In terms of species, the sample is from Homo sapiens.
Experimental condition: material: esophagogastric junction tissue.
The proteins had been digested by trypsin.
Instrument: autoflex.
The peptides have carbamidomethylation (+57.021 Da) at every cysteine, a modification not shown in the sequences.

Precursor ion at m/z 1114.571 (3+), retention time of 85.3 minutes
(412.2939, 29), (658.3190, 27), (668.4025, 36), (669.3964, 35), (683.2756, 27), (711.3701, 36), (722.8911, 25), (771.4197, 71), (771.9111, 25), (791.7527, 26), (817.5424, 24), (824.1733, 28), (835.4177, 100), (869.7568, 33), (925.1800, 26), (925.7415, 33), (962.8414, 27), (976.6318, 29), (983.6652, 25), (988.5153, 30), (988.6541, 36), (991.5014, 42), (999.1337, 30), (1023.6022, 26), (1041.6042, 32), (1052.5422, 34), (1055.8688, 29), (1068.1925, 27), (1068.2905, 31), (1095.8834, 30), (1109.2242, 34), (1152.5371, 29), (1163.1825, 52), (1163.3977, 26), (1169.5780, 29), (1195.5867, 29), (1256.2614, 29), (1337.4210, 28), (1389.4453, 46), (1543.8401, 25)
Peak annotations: y7 at 835.4177, y9 +GV at 991.5014, b6 at 668.4025, b9 +PLY at 1041.6042, b9-H2O at 1023.6022
Candidates:
1. LLIAQEPLYQCLVTTETFETGVPFSDLEK (confidence 0.60)
2. anything else (confidence 0.40)